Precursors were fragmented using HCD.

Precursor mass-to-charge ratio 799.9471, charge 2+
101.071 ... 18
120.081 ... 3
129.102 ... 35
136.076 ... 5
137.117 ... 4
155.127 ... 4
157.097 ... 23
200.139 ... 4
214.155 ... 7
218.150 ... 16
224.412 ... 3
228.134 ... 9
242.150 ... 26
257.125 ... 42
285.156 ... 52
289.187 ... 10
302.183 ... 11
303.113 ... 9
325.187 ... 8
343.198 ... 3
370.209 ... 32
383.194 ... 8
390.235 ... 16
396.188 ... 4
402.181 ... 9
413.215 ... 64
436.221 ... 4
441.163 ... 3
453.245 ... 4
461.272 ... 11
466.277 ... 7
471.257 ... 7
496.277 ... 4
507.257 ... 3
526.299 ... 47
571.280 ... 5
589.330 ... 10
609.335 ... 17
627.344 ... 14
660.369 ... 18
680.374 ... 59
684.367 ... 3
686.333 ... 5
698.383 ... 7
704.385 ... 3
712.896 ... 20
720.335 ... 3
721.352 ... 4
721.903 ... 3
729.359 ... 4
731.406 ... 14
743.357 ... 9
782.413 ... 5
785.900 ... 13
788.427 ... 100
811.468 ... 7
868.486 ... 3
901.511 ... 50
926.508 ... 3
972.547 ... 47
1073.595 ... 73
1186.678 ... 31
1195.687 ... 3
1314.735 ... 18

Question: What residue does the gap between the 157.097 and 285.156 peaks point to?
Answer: Subtraction gives 128.059, which matches the residue mass of glutamine (Q) (128.059).

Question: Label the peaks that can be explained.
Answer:
| m/z | ion |
|---|---|
| 218.15 | y2 +KA |
| 289.19 | y3 +A |
| 390.24 | y4 +T |
| 461.27 | y5 +A |
| 589.33 | y6 +Q |
| 660.37 | y7 +A |
| 731.41 | y8 +A |
| 788.43 | y9 +G |
| 901.51 | y10 +L |
| 972.55 | y11 +A |
| 1073.60 | y12 +T |
| 1186.68 | y13 +L |
| 1314.74 | y14 +Q |
| 721.90 | y15 2+ +Q |
| 157.10 | b1 +[Carbamyl]-I |
| 285.16 | b2 +Q |
| 413.22 | b3 +Q |
| 526.30 | b4 +L |
| 627.34 | b5 +T |
| 698.38 | b6 +A |
| 811.47 | b7 +L |
| 868.49 | b8 +G |
| 200.14 | y2-H2O |
| 712.90 | y15-H2O 2+ |
| 396.19 | b3-NH3 |
| 609.34 | b5-H2O |
| 680.37 | b6-H2O |
| 129.10 | a1 |
| 214.16 | QL-CO internal |
| 242.15 | QL internal |
| 257.13 | QQ internal |
| 325.19 | QLT-H2O internal |
| 343.20 | QLT internal |
| 370.21 | QQL internal |
| 471.26 | QQLT internal |
| 101.07 | Imm-Q |

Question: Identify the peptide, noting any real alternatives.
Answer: [Carbamyl]-IQQLTALGAAQATAKA, 99%

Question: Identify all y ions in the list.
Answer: y2, y3, y4, y5, y6, y7, y8, y9, y10, y11, y12, y13, y14 and y15.

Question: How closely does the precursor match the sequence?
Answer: Error +0.5 ppm vs. calculated m/z 799.9467.

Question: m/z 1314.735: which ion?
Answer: m/z 1314.735 is due to y14, that is, the last 14 residues (QLTALGAAQATAKA), charge 1+.